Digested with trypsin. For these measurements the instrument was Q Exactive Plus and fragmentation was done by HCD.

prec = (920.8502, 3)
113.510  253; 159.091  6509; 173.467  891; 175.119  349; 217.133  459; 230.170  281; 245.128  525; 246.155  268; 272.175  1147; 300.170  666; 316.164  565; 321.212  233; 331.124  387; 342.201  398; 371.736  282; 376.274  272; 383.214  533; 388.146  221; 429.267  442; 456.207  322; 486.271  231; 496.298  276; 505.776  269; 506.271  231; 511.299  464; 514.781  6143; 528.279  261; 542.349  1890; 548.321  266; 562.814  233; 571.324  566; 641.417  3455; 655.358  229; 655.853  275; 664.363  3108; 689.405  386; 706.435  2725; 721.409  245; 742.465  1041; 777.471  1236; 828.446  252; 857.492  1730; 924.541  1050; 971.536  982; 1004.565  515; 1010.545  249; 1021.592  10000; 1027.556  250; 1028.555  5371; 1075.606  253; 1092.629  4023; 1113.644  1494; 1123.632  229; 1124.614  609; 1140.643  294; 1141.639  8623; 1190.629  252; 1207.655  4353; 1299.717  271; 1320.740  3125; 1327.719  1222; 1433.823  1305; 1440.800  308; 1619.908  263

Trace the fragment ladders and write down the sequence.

Precursor m/z = 920.8502, charge = 3+, neutral mass = 2759.529 Da.

Beginning at water plus a proton (19.018), read the y ions from the C-terminus:
y1 175.119: +156.101 = R
y2 246.155: +71.036 = A
y3 383.214: +137.059 = H
y4 496.298: +113.084 = L/I
y6 706.435: +210.137 = possibly L/I + P (order not shown)
y7 777.471: +71.036 = A
y8 924.541: +147.070 = F
y9 1021.592: +97.051 = P
y10 1092.629: +71.037 = A
y11 1207.655: +115.026 = D
y12 1320.740: +113.085 = L/I
y13 1433.823: +113.083 = L/I
y14 1619.908: +186.085 = W
From the end of the y ladder to the whole peptide (MH+): 1140.63 = a gap that this step does not resolve

b series, read from the N-terminus, starting from a proton (1.007):
b? 429.267: +428.260 = possibly A + Q, after taking off the terminal +229.16 (order not shown)
b? 542.349: +113.082 = L/I
b? 641.417: +99.068 = V
b? 742.465: +101.048 = T
b? 857.492: +115.027 = D
b? 971.536: +114.044 = N
b? 1028.555: +57.019 = G
b? 1141.639: +113.084 = L/I
b? 1327.719: +186.080 = W
b? 1440.800: +113.081 = L/I

Result: <428.260>LVTDNGLWLLDAPFA<210.137>LHAR, incomplete where a mass is shown. L = Leu or Ile.

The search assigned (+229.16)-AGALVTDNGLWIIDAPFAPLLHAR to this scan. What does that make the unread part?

Gap 428.260 -> (+229.16)-AGA (428.259)
Gap 210.137 -> PL (210.137)
Whole peptide: calculated 2759.533 Da, measured 2759.529.

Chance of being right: 0.99
Explained peaks: 159.091 = immonium W; 175.119 = y1; 217.133 = int(PF-CO); 230.170 = tag ion; 245.128 = int(PF); 246.155 = y2; 272.175 = int(LW-CO); 300.170 = int(LW); 316.164 = int(APF); 331.124 = int(TDN); 342.201 = int(IID); 383.214 = y3; 388.146 = int(TDNG); 429.267 = b3; 496.298 = y4; 511.299 = y9++; 528.279 = int(WIID); 542.349 = b4; 641.417 = b5; 689.405 = y6-NH3; 706.435 = y6; 742.465 = b6; 777.471 = y7; 857.492 = b7; 924.541 = y8; 971.536 = b8; 1004.565 = y9-NH3; 1010.545 = b9-H2O; 1021.592 = y9; 1028.555 = b9; 1075.606 = y10-NH3; 1092.629 = y10; 1113.644 = a10; 1123.632 = b10-H2O; 1124.614 = b10-NH3; 1141.639 = b10; 1190.629 = y11-NH3; 1207.655 = y11; 1299.717 = a11; 1320.740 = y12; 1327.719 = b11; 1433.823 = y13; 1440.800 = b12; 1619.908 = y14